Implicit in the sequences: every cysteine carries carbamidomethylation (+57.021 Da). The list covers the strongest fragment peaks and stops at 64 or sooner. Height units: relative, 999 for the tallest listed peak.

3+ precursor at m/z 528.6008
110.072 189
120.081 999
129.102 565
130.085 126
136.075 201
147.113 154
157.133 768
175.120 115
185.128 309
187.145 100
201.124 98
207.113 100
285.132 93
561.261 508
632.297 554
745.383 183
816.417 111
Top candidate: ALMAYAFALAGNQDK (probable)
Mods: none
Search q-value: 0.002
Measured neutral mass: 1582.781 Da
Order taken from the database: A1-L2, M3-F7, G11-D14
Fragment annotation: imm F 120.081; y(1)-H2O 129.102; y(1)-NH3 130.085; imm Y 136.075; y(1) 147.113; a(2) 157.133; b(2) 185.128; y(5) 561.261; y(6) 632.297; y(7) 745.383; y(8) 816.417

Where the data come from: Proteins were subjected to digestion with trypsin. Spectra were acquired on Q Exactive Plus.